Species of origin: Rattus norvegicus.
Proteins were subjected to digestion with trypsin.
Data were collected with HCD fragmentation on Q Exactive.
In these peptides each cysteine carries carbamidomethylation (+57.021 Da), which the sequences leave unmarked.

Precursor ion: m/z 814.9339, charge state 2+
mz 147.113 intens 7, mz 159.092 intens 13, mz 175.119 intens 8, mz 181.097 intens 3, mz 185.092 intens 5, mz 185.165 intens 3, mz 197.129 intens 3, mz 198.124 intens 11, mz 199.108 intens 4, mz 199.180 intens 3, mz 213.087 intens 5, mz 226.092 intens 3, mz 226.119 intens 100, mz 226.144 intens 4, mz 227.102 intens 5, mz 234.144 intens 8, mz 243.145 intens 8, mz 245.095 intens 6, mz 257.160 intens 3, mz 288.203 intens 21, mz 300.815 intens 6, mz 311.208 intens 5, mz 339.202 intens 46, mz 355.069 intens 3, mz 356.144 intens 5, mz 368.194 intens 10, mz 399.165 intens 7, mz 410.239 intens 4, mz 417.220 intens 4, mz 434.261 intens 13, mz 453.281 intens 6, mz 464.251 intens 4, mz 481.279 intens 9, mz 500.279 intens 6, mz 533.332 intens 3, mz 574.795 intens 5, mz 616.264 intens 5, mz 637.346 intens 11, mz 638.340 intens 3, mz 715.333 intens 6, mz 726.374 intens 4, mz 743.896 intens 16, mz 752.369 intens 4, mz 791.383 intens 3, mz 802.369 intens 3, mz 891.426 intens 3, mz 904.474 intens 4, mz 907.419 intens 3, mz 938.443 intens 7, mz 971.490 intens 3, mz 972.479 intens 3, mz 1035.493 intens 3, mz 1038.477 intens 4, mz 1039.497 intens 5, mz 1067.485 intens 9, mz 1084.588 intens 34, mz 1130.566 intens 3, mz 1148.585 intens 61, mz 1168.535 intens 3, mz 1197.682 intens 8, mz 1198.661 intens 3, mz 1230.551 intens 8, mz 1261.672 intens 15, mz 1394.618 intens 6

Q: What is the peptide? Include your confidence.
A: AAPQLPM[Oxidation]EELVSLSK, 99%

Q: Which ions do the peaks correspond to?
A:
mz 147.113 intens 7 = y1, mz 159.092 intens 13 = none, mz 175.119 intens 8 = none, mz 181.097 intens 3 = none, mz 185.092 intens 5 = none, mz 185.165 intens 3 = none, mz 197.129 intens 3 = none, mz 198.124 intens 11 = none, mz 199.108 intens 4 = none, mz 199.180 intens 3 = none, mz 213.087 intens 5 = none, mz 226.092 intens 3 = none, mz 226.119 intens 100 = none, mz 226.144 intens 4 = none, mz 227.102 intens 5 = none, mz 234.144 intens 8 = y2, mz 243.145 intens 8 = none, mz 245.095 intens 6 = none, mz 257.160 intens 3 = none, mz 288.203 intens 21 = none, mz 300.815 intens 6 = none, mz 311.208 intens 5 = none, mz 339.202 intens 46 = PQL internal, mz 355.069 intens 3 = none, mz 356.144 intens 5 = none, mz 368.194 intens 10 = b4, mz 399.165 intens 7 = none, mz 410.239 intens 4 = APQL internal, mz 417.220 intens 4 = none, mz 434.261 intens 13 = y4, mz 453.281 intens 6 = a5, mz 464.251 intens 4 = b5-NH3, mz 481.279 intens 9 = b5, mz 500.279 intens 6 = none, mz 533.332 intens 3 = y5, mz 574.795 intens 5 = y10²⁺, mz 616.264 intens 5 = PM[Oxidation]EEL internal, mz 637.346 intens 11 = none, mz 638.340 intens 3 = none, mz 715.333 intens 6 = PM[Oxidation]EELV internal, mz 726.374 intens 4 = none, mz 743.896 intens 16 = y13²⁺, mz 752.369 intens 4 = none, mz 791.383 intens 3 = none, mz 802.369 intens 3 = none, mz 891.426 intens 3 = none, mz 904.474 intens 4 = none, mz 907.419 intens 3 = none, mz 938.443 intens 7 = none, mz 971.490 intens 3 = none, mz 972.479 intens 3 = none, mz 1035.493 intens 3 = none, mz 1038.477 intens 4 = none, mz 1039.497 intens 5 = none, mz 1067.485 intens 9 = none, mz 1084.588 intens 34 = y10-CH4SO, mz 1130.566 intens 3 = y10-H2O, mz 1148.585 intens 61 = y10, mz 1168.535 intens 3 = none, mz 1197.682 intens 8 = y11-CH4SO, mz 1198.661 intens 3 = none, mz 1230.551 intens 8 = none, mz 1261.672 intens 15 = y11, mz 1394.618 intens 6 = none

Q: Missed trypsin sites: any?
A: Zero.

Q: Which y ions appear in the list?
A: y1, y2, y4, y5, y10, y11 and y13.

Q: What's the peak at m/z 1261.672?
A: The peak at m/z 1261.672 comes from y11, that is, the last 11 residues (LPMEELVSLSK), charge 1+.